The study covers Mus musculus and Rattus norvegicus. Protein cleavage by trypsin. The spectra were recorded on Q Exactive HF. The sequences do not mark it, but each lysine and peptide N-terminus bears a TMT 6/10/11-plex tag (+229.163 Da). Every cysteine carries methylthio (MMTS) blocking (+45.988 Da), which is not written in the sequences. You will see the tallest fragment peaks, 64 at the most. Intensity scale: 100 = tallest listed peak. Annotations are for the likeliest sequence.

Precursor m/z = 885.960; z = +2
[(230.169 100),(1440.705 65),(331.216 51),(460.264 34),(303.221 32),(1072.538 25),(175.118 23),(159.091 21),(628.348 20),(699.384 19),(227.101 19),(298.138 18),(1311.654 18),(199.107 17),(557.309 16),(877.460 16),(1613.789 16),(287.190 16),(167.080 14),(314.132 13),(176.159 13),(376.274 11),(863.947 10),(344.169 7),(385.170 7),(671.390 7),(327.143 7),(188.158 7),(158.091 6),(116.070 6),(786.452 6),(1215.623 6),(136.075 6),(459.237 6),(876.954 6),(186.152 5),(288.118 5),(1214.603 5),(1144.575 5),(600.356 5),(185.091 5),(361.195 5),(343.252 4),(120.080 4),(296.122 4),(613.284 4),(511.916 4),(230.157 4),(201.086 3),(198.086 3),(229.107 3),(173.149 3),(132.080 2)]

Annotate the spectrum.
175.118: y_1 +R, 361.195: y_2 +W, 460.264: y_3 +V, 1072.538: y_9, 1214.603: y_11 +AA, 1440.705: y_13 +PE, 331.216: b_1 +T, 557.309: b_3 +PE, 628.348: b_4 +A, 699.384: b_5 +A, 1311.654: b_11, 158.091: y_1-NH3, 344.169: y_2-NH3, 303.221: a_1, 600.356: a_4, 671.390: a_5, 876.954: precursor-H2O++, 167.080: int PS-H2O, 185.091: int PS, 199.107: int PE-CO, 201.086: int EA, 227.101: int PE, 288.118: int SEA, 296.122: int PSE-H2O, 298.138: int PEA, 314.132: int PSE, 385.170: int APSE, 613.284: int PSEALD, 159.091: imm. W, 230.169: whole tag

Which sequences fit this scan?
1) TPEAAPSEALDVWR (almost certain, 99%)

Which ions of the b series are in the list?
b1, b3, b4, b5 and b11.

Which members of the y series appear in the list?
y1, y2, y3, y9, y11 and y13.

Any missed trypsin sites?
It has none.